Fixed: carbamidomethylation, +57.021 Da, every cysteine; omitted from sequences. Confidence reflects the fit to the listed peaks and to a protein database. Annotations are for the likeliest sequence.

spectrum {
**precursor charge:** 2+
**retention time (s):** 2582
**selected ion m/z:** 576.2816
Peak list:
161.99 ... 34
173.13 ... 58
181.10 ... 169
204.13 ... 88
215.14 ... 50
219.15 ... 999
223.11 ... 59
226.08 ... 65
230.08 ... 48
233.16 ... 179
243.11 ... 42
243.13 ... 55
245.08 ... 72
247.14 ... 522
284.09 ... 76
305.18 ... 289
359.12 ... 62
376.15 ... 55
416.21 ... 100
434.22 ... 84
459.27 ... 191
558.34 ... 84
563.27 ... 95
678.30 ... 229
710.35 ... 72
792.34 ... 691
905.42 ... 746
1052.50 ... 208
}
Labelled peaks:
204.13: y2
219.15: a2
230.08: int(ND)
245.08: int(DE)
247.14: b2
305.18: y3
359.12: int(NDE)
416.21: y4-H2O
434.22: y4
563.27: y5
678.30: y6
792.34: y7
905.42: y8
1052.50: y9
Interpretation: VFINDEETGK [0.99]
Share of listed intensity explained: 78%
Source protein: aspartyl aminopeptidase (THAPSDRAFT_34170, B8C2U4)
Protein positions: 144-153
Measured neutral mass: 1150.549 Da

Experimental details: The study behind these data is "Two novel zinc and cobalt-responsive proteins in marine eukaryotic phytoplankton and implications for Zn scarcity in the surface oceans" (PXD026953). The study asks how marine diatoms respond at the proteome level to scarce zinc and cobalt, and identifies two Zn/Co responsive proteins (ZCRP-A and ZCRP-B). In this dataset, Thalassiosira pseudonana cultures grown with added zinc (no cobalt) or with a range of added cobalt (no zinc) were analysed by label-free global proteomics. Digestion enzyme: trypsin. For these measurements the instrument was Q Exactive.